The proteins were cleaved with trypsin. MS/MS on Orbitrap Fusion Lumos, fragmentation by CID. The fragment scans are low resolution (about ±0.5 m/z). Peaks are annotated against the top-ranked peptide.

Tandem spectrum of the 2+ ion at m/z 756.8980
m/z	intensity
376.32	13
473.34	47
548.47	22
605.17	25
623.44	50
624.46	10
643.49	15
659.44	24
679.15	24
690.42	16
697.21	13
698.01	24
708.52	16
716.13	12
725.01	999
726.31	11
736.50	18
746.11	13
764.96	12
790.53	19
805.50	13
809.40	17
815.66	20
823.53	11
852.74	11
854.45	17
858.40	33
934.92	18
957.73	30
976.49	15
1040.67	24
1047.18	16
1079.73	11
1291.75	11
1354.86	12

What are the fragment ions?
376.32: y1
473.34: y2
659.44: y3
854.45: b6
1040.67: b7

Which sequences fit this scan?
(tmt)-GM(ox)YGAEWPK(tmt) (85%)

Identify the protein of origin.
Glycolipid transfer protein (Gltp, Q9JL62), residues 79 to 87.